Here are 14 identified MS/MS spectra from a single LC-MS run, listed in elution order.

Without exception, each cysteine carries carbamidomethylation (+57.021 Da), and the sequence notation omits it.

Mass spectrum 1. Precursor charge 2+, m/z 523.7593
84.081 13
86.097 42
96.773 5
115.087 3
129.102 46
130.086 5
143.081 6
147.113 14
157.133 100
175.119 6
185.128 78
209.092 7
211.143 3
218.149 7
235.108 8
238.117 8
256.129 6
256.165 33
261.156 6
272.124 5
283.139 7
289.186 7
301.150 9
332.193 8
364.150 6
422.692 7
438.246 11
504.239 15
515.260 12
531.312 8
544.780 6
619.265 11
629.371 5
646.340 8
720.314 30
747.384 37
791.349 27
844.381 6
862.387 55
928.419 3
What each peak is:
147.113	y1+
261.156	y2+
332.193	y3+
504.239	y5+
619.265	y6+
720.314	y7+
791.349	y8+
862.387	y9+
185.128	b2+
256.165	b3+
129.102	y1-H2O+
130.086	y1-NH3+
844.381	y9-H2O+
422.692	y9-H2O++
157.133	a2+
115.087	int(AA-CO)
143.081	int(AA)
84.081	K-NH3 immonium
86.097	L/I immonium
Putative IDs:
  ALAATDGDANK [99%]
Precursor mass error: +0.0 ppm
Stretches of unproven order: A1-L2, G7-D8

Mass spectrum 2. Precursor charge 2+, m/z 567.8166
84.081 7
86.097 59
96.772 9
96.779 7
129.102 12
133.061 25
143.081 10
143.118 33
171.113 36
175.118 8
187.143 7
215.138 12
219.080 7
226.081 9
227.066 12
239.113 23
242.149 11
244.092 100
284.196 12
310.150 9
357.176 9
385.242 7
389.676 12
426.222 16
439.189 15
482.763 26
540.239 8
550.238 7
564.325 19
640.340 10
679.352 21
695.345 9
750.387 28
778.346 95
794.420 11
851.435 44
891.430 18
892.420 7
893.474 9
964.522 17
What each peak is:
564.325	y5+
679.352	y6+
750.387	y7+
851.435	y8+
426.222	y8++
964.522	y9+
482.763	y9++
171.113	b2+
284.196	b3+
385.242	b4+
129.102	y1-H2O+
143.118	a2+
244.092	int(ADG)
84.081	K-NH3 immonium
86.097	L/I immonium
Putative IDs:
  AVITADGGFRK [99%]
Precursor mass error: -0.6 ppm
Stretches of unproven order: A1-V2, G7-K11

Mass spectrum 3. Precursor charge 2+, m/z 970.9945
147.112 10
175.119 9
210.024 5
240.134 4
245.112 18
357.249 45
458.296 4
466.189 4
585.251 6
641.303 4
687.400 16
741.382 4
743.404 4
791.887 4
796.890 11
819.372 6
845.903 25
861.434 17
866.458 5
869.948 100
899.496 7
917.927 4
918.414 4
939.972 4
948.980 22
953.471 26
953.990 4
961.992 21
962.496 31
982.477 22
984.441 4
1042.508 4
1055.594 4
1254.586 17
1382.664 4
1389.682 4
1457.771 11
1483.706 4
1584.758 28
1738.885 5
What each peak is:
147.112	y1+
357.249	y3+
458.296	y4+
687.400	y6+
1055.594	y9+
1738.885	y15+
869.948	y15++
1042.508	b9+
1254.586	b11+
1483.706	b13+
861.434	y15-NH3++
961.992	p-H2O++
962.496	p-H2O++ iso1
Putative IDs:
  TTPGCQQLRPDQTTPIK [99%]
Precursor mass error: -2.1 ppm
Stretches of unproven order: P3-L8, P10-D11, Q12-T13, P15-I16

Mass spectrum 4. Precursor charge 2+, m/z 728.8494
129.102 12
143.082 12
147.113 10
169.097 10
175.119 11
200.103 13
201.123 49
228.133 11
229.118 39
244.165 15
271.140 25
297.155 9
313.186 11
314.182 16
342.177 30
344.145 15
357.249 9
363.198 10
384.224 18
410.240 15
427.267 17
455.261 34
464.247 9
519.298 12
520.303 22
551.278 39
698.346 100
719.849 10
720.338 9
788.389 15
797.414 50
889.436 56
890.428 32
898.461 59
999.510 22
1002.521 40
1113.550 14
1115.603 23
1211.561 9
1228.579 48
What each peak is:
175.119	y1+
363.198	y3+
464.247	y4+
551.278	y5+
698.346	y6+
797.414	y7+
898.461	y8+
999.510	y9+
1113.550	y10+
1228.579	y11+
229.118	b2+
344.145	b3+
1211.561	y11-NH3+
201.123	a2+
719.849	p-H2O++
720.338	p-NH3++
Putative IDs:
  VEDNTTVFSTSTR [99%]
Precursor mass error: +0.1 ppm
Stretches of unproven order: V1-E2, S11-T12
Probable co-eluting peptide: AAAGALITNTNSQPK [z=2] - b2+ 143.082, y1+ 147.113, y2+ 244.165, b4+ 271.140, b5+ 342.177, b6+ 455.261, y7+ 788.389, y8+ 889.436, y9+ 1002.521, y10+ 1115.603

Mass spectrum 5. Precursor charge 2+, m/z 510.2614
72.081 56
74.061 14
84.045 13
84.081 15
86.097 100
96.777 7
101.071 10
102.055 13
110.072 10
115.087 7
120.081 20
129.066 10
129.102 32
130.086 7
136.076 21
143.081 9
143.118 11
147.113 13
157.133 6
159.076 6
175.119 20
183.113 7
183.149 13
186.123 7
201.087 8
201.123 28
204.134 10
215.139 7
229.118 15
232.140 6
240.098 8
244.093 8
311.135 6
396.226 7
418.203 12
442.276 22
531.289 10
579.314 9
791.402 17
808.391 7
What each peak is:
175.119	y1+
442.276	y4+
791.402	y7+
229.118	b2+
201.123	a2+
72.081	V immonium
84.045	E-H2O immonium
102.055	E immonium
120.081	F immonium
Putative IDs:
  VESFDPVAR [90%]
Precursor mass error: -0.1 ppm
Stretches of unproven order: V1-E2, S3-D5, P6-A8

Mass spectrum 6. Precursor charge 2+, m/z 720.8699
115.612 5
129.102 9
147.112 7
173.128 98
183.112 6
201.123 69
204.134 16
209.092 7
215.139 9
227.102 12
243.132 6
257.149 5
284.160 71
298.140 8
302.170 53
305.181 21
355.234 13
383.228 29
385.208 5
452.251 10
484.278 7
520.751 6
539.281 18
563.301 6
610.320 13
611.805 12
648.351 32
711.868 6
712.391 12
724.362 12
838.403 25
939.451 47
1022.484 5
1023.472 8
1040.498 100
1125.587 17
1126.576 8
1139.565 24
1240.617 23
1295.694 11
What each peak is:
147.112	y1+
204.134	y2+
305.181	y3+
452.251	y4+
539.281	y5+
610.320	y6+
724.362	y7+
838.403	y8+
939.451	y9+
1040.498	y10+
520.751	y10++
1139.565	y11+
1240.617	y12+
201.123	b2+
302.170	b3+
129.102	y1-H2O+
1022.484	y10-H2O+
1023.472	y10-NH3+
611.805	y12-H2O++
183.112	b2-H2O+
284.160	b3-H2O+
383.228	b4-H2O+
484.278	b5-H2O+
173.128	a2+
711.868	p-H2O++
215.139	int(LT)
Putative IDs:
  SLTVTTNNASFTGK [99%]
Precursor mass error: -0.3 ppm
Stretches of unproven order: S1-L2

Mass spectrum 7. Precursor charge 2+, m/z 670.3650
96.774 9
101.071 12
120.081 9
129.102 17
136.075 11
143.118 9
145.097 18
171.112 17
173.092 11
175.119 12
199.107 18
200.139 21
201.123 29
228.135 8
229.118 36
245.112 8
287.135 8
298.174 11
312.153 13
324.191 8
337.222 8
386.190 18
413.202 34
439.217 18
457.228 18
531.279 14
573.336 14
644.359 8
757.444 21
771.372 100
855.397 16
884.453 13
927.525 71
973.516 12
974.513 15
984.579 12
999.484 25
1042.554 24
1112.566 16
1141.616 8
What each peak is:
175.119	y1+
573.336	y5+
927.525	y9+
1042.554	y10+
1141.616	y11+
199.107	b2+
298.174	b3+
413.202	b4+
171.112	a2+
312.153	int(PVD)
Putative IDs:
  TPVDPSGLPTVTR [90%]
Precursor mass error: +0.8 ppm
Stretches of unproven order: T1-P2, P5-L8, P9-T12
Probable co-eluting peptide: EVIDLPQDAANR [z=2] - b2+ 229.118, b4+ 457.228, y7+ 771.372, y8+ 884.453, y9+ 999.484, y10+ 1112.566

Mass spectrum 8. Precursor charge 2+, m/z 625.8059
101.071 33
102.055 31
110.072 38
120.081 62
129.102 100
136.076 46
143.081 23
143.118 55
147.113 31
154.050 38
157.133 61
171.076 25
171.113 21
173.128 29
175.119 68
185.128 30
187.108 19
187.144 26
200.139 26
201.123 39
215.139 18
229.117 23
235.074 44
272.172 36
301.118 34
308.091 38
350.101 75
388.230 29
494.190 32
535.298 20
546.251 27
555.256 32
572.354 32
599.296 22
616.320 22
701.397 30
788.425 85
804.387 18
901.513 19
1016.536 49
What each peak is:
175.119	y1+
388.230	y4+
572.354	y6+
701.397	y7+
788.425	y8+
901.513	y9+
1016.536	y10+
235.074	b2+
350.101	b3+
171.076	b2-CH4SO+
102.055	E immonium
Putative IDs:
  SM[Oxidation]DLSEAIAAAR [99%]
Precursor mass error: -0.0 ppm
Stretches of unproven order: S1-M2, A7-I8

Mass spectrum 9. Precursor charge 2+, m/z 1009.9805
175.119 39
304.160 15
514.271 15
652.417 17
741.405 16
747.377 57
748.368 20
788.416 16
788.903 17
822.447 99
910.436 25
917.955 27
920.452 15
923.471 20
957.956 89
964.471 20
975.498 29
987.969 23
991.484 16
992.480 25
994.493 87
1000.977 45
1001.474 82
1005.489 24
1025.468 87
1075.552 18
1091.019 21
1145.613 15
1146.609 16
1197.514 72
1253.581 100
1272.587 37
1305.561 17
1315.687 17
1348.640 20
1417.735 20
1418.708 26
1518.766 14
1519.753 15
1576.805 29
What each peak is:
175.119	y1+
822.447	y7+
994.493	y9+
1272.587	y11+
747.377	b6+
910.436	b7+
1025.468	b8+
1197.514	b10+
920.452	y8-NH3+
1000.977	p-H2O++
1001.474	p-NH3++
Putative IDs:
  LTNRFDYDGDYGTVLNR [90%]
Precursor mass error: -1.4 ppm
Stretches of unproven order: L1-D6, G9-D10, Y11-N16
Probable co-eluting peptide: IEDELGSQAVYAGAVGQGPR [z=2] - y5+ 514.271, y8+ 741.405, y10+ 975.498, y12+ 1145.613

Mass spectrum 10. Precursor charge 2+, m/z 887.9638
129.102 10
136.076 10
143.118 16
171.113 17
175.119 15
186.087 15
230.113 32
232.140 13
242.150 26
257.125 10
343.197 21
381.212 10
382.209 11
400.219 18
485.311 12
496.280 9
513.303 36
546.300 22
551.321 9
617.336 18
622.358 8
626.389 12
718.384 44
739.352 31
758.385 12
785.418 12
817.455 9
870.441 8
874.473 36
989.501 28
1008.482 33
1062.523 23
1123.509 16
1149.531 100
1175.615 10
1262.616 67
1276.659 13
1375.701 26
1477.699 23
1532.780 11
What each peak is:
175.119	y1+
232.140	y2+
546.300	y5+
617.336	y6+
718.384	y7+
817.455	y8+
874.473	y9+
989.501	y10+
1149.531	y11+
1262.616	y12+
1375.701	y13+
171.113	b2+
400.219	b4+
513.303	b5+
626.389	b6+
382.209	b4-H2O+
496.280	b5-NH3+
143.118	a2+
485.311	a5+
230.113	int(TQ)
242.150	int(QL)
343.197	int(TQL)
Putative IDs:
  AVTQLICDGVTASNLGR [99%]
Precursor mass error: +4.9 ppm
Stretches of unproven order: A1-V2, T3-Q4, S13-L15

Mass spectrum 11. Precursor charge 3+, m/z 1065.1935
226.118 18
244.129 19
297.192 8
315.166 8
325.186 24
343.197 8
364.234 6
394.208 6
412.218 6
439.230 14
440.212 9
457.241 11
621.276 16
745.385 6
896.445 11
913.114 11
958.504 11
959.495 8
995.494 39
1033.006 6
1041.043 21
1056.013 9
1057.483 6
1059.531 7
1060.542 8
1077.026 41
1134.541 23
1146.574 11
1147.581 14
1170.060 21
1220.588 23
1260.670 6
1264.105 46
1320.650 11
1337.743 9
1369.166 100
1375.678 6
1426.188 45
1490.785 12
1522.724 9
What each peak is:
621.276	y5+
896.445	y16++
995.494	y18++
1077.026	y19++
1134.541	y20++
1170.060	y21++
1220.588	y22++
1264.105	y23++
1320.650	y24++
1369.166	y25++
1426.188	y26++
244.129	b3+
343.197	b4+
457.241	b5+
226.118	b3-H2O+
325.186	b4-H2O+
439.230	b5-H2O+
440.212	b5-NH3+
315.166	int(TVN)
412.218	int(TVNP)
Putative IDs:
  AATVNPISTADYPTPATRPGYSLLDCQASR [90%]
Precursor mass error: +2.4 ppm
Stretches of unproven order: A1-T3, P13-T14, P15-D25, C26-R30

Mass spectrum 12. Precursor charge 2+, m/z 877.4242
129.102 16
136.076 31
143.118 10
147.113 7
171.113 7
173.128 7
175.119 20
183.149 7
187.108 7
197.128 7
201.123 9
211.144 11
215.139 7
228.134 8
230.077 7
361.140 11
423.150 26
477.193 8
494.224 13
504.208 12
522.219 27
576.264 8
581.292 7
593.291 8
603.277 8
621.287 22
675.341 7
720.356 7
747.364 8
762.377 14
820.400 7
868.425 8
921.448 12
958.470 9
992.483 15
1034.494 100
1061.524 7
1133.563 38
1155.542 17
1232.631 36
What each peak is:
175.119	y1+
820.400	y7+
921.448	y8+
992.483	y9+
1155.542	y10+
581.292	b6-H2O+
868.425	p-H2O++
136.076	Y immonium
Putative IDs:
  ETPSALYATAM[Oxidation]QELGR [90%]
Precursor mass error: -0.8 ppm
Stretches of unproven order: E1-L6, A10-G15

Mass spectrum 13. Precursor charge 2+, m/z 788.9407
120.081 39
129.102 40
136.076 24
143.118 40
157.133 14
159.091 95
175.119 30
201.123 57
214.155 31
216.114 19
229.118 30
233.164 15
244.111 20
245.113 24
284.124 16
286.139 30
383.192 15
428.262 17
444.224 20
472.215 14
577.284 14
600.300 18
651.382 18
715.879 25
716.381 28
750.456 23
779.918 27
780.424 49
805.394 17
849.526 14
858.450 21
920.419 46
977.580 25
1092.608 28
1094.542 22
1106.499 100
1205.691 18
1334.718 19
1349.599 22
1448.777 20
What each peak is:
175.119	y1+
651.382	y5+
750.456	y6+
849.526	y7+
977.580	y8+
1092.608	y9+
1205.691	y10+
1448.777	y12+
600.300	b5+
716.381	y12-NH3++
780.424	p-NH3++
136.076	Y immonium
Putative IDs:
  KNELDQVVYSLLR [99%]
Precursor mass error: +3.0 ppm
Stretches of unproven order: N2-E3, Y9-L12

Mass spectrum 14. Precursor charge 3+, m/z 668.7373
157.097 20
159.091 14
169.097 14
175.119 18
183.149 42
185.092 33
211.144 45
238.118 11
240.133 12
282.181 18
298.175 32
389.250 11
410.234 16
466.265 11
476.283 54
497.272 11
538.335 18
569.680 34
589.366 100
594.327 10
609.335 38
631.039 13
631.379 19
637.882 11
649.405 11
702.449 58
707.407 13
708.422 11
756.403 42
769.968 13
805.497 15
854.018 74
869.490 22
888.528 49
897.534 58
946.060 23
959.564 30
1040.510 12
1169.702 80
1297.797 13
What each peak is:
175.119	y1+
389.250	y3+
476.283	y4+
589.366	y5+
702.449	y6+
888.528	y7+
959.564	y8+
1169.702	y10+
1297.797	y11+
649.405	y11++
769.968	y13++
805.497	y14++
854.018	y15++
569.680	y15+++
897.534	y16++
946.060	y17++
631.039	y17+++
211.144	b2+
298.175	b3+
466.265	b5+
707.407	b7+
708.422	b13++
183.149	a2+
157.097	int(PS-CO)
169.097	int(PA)
185.092	int(PS)
282.181	int(PAL)
538.335	int(PALQK)
594.327	int(PSPALQ)
159.091	W immonium
631.379	y17+++ iso1
Putative IDs:
  LPSPALQKPLAWLISTLR [99%]
Precursor mass error: -1.5 ppm
Stretches of unproven order: L6-Q7, P9-L10, T16-L17

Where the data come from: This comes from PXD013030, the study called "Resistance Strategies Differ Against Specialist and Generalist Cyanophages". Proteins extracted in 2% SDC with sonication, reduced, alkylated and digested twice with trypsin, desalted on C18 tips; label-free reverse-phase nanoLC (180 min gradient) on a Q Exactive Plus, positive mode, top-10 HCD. Recorded for this sample: organism: Synechococcus; treatment: cyanophage infection. Enzymatic digestion was performed using trypsin. Acquired with HCD fragmentation.